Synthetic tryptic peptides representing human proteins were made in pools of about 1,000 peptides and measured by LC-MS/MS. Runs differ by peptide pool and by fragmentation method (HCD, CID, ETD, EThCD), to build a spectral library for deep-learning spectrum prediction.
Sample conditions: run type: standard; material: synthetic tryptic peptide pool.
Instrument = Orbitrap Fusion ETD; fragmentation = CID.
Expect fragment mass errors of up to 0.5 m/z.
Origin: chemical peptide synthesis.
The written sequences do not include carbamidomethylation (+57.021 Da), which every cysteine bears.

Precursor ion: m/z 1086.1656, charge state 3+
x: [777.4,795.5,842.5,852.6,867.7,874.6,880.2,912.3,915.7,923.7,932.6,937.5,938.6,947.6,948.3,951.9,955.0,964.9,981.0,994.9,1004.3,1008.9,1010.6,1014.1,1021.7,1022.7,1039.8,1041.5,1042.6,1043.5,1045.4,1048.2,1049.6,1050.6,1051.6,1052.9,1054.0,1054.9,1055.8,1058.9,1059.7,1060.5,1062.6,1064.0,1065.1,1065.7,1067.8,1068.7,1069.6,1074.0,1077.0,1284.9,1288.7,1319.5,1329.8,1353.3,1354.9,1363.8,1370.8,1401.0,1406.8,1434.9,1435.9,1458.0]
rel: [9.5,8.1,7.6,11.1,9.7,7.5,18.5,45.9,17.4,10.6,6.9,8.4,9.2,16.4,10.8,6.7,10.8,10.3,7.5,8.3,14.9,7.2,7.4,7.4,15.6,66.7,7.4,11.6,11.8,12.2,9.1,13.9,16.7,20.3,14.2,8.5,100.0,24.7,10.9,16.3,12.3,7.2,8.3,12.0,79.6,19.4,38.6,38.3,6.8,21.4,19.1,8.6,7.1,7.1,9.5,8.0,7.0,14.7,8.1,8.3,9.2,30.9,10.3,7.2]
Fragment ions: {"795.5": "y8", "852.6": "y9", "912.3": "y18 2+", "923.7": "y10", "947.6": "y19 2+", "1004.3": "y20 2+", "1054.0": "b17 2+", "1284.9": "y24 2+", "1354.9": "y14", "1363.8": "b10", "1434.9": "b11", "1435.9": "b11 isotope"}
Candidates:
1. M(ox)QYLHCCLQIAPNQEGM(ox)VQAGGQGHGLAR - probable
Chemical formula: C134H214N44O43S4 | Calculated monoisotopic mass: 3255.4794 Da | Matched intensity: 27% | Bond coverage: 9 of 28 | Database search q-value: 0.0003 | Precursor neutral mass: 3255.475 Da | Residues the ladder does not order: M1-H5, C6-Q9, P12-E15, G16-M17, V18-Q19, G22-R29